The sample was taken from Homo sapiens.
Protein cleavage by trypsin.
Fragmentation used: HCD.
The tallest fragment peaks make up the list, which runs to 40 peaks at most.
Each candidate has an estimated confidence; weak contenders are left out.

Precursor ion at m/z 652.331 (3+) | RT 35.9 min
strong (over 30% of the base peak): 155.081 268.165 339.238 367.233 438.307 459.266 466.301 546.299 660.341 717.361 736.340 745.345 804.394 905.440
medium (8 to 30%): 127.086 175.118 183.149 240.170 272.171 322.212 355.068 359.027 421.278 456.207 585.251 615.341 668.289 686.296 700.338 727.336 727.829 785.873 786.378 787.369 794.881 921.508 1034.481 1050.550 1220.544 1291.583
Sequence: GPIVVPTAGEETSGNSGNLR - 0.99
PTMs: none; Molecular formula: C81H135N25O31; Theoretical neutral mass: 1953.9756 Da; Share of listed intensity explained: 87%; Backbone bonds with an ion: 14 of 19; Precursor neutral mass: 1953.971 Da; Stretches of unproven order: G1-P2, P6-T7, G9-E10, G17-L19
Peak assignments:
| m/z | ion |
|---|---|
| 175.12 | y(1)+ |
| 459.27 | y(4)+ |
| 546.30 | y(5)+ |
| 660.34 | y(6)+ |
| 717.36 | y(7)+ |
| 804.39 | y(8)+ |
| 905.44 | y(9)+ |
| 1034.48 | y(10)+ |
| 1220.54 | y(12)+ |
| 1291.58 | y(13)+ |
| 745.35 | y(15)++ |
| 794.88 | y(16)++ |
| 155.08 | b(2)+ |
| 268.17 | b(3)+ |
| 367.23 | b(4)+ |
| 466.30 | b(5)+ |
| 921.51 | b(10)+ |
| 1050.55 | b(11)+ |
| 700.34 | y(7)-NH3+ |
| 786.38 | y(8)-H2O+ |
| 787.37 | y(8)-NH3+ |
| 736.34 | y(15)-H2O++ |
| 785.87 | y(16)-H2O++ |
| 127.09 | a(2)+ |
| 240.17 | a(3)+ |
| 339.24 | a(4)+ |
| 438.31 | a(5)+ |
| 456.21 | internal PTAGE |
| 585.25 | internal PTAGEE |